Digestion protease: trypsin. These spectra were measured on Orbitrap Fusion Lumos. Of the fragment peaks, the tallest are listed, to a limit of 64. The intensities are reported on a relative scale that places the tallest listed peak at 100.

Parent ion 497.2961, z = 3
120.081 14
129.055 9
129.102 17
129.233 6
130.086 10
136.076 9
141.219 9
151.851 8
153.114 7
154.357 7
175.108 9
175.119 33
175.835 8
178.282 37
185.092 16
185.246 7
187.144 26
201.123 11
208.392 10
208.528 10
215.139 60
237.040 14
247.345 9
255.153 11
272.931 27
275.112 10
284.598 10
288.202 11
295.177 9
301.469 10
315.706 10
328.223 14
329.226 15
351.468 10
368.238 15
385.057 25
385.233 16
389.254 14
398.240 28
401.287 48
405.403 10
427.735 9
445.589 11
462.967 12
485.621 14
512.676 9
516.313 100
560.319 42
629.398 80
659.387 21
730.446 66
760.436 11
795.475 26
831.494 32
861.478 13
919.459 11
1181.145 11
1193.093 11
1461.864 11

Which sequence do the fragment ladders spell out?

For the precursor at m/z 497.2961 in charge state 3+, the neutral mass is 1488.866 Da.

y series, read from the C-terminus, beginning at water plus a proton (19.018):
y1 175.119: +156.101 = R
y2 288.202: +113.083 = L/I
y3 401.287: +113.085 = L/I
y4 516.313: +115.026 = D
y5 629.398: +113.085 = L/I
y6 730.446: +101.048 = T
y7 831.494: +101.048 = T
Delta mass, final y ion to intact peptide (MH+): 658.38 = a stretch of undetermined residues

b series, N-terminal residue first, counted from a proton (1.007):
b 560.319: +559.312 = a stretch of undetermined residues
b 659.387: +99.068 = V
b 760.436: +101.049 = T
b 861.478: +101.042 = T

Partial sequence: {559.312}VTTLDLLR. L is written for L/I.

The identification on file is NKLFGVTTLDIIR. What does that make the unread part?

559.312: NKLFG, 559.312 by calculation
Calculated mass 1488.866 Da; observed 1488.866 Da.

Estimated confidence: near certain, 98%
Assignments: 175.119 -> y1, 288.202 -> y2, 401.287 -> y3, 516.313 -> y4, 629.398 -> y5, 730.446 -> y6, 831.494 -> y7, 560.319 -> b5, 659.387 -> b6, 760.436 -> b7, 861.478 -> b8, 187.144 -> TL-CO internal, 201.123 -> VT internal, 215.139 -> TL internal, 389.254 -> KLF internal, 120.081 -> immonium F